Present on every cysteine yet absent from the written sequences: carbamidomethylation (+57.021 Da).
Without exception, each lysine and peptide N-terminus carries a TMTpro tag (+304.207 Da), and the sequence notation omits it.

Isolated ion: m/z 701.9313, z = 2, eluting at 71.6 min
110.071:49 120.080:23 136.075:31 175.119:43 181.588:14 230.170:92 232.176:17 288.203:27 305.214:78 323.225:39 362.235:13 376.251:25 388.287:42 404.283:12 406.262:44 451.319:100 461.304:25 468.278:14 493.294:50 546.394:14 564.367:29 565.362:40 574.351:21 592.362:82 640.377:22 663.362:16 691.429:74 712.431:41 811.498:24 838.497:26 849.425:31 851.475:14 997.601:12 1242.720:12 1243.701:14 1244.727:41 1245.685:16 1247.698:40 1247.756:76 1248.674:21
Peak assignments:
- 451.319: y1 +K
- 565.362: y2 +N
- 712.431: y3 +F
- 811.498: y4 +V
- 997.601: y6 +SV
- 406.262: b1 +T
- 493.294: b2 +S
- 592.362: b3 +V
- 691.429: b4 +V
- 838.497: b5 +F
- 574.351: b3-H2O
- 564.367: a3
- 120.080: immonium F
- 305.214: tag ion
Candidate sequences:
- TSVVFNK (prob. 99%)
Modifications: only the fixed ones; Elemental formula: C52[13C]14H109N11[15N]4O17; Monoisotopic mass: 1401.8477 Da; Precursor error: +0.3 ppm; Intensity explained: 46%; Cleavages seen: 6 of 6; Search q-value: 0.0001; From protein: DNA-directed RNA polymerase I subunit RPA12 (Polr1h, Q791N7); Residues: 54-60; Taxon: Mus musculus; Measured neutral mass: 1401.848 Da; Order not shown by the fragments: none

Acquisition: Source organism: Mus musculus. Sample details: material: chondrocytes; extract: total protein (unenriched); fraction: 04. The protein sample was treated with trypsin for digestion. The spectra were recorded on Orbitrap Fusion Lumos.